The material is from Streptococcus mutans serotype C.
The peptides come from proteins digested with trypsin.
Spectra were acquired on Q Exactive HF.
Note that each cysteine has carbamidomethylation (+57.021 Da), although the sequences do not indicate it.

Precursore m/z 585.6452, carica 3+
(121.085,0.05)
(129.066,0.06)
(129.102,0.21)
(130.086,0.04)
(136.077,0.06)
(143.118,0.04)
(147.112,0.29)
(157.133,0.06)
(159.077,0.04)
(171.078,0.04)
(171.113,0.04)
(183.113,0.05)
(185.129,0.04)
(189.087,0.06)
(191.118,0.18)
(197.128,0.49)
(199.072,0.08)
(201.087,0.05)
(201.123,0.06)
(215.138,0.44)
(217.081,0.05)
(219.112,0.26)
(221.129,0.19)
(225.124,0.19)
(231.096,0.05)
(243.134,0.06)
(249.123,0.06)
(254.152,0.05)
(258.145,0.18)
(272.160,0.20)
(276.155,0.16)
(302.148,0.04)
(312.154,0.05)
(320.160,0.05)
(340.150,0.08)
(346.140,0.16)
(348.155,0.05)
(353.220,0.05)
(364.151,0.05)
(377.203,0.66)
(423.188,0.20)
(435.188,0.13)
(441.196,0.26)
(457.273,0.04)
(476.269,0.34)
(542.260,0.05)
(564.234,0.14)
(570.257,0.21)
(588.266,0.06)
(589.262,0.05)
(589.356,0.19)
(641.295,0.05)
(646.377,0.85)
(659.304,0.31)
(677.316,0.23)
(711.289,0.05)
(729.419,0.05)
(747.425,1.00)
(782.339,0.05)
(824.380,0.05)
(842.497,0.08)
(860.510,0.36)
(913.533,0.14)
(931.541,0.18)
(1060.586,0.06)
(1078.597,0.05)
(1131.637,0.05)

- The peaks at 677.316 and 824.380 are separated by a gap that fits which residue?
  The step is 147.064; phenylalanine (F) has residue mass 147.068 and matches it.

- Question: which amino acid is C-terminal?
  Lysine (K)

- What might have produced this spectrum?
  EIDTFAFALTGLVTEK
Assignment confidence: almost certain
Other contenders: n/a

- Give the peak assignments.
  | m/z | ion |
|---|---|
| 129.102 | y1-H2O |
| 130.086 | y1-NH3 |
| 143.118 | internal GL-CO |
| 147.112 | y1 |
| 157.133 | internal AL-CO |
| 159.077 | internal TG |
| 171.113 | internal GL |
| 183.113 | internal VT-H2O |
| 185.129 | internal AL |
| 189.087 | internal DT-CO |
| 191.118 | internal FA-CO |
| 199.072 | internal DT-H2O |
| 201.123 | internal VT |
| 215.138 | a2 |
| 217.081 | internal DT |
| 219.112 | internal FA |
| 221.129 | internal TF-CO |
| 225.124 | b2-H2O |
| 231.096 | internal TE |
| 243.134 | b2 |
| 249.123 | internal TF |
| 254.152 | internal LTG-H2O |
| 258.145 | y2-H2O |
| 272.160 | internal LTG |
| 276.155 | y2 |
| 302.148 | internal TFA-H2O |
| 320.160 | internal TFA |
| 340.150 | b3-H2O |
| 346.140 | internal DTF-H2O |
| 364.151 | internal DTF |
| 377.203 | y3 |
| 435.188 | internal DTFA |
| 441.196 | b4-H2O |
| 457.273 | y9-H2O 2+ |
| 476.269 | y4 |
| 588.266 | b5-H2O |
| 589.356 | y5 |
| 646.377 | y6 |
| 659.304 | b6-H2O |
| 677.316 | b6 |
| 729.419 | y7-H2O |
| 747.425 | y7 |
| 824.380 | b7 |
| 842.497 | y8-H2O |
| 860.510 | y8 |
| 913.533 | y9-H2O |
| 931.541 | y9 |
| 1131.637 | y11-H2O |

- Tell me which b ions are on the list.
  b2, b6 and b7.

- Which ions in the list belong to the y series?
  y1, y2, y3, y4, y5, y6, y7, y8 and y9.

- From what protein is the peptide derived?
  Phenylalanine--tRNA ligase beta subunit (pheT, Q8CWX2), residues 595 to 610.

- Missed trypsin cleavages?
  Missed sites: 0.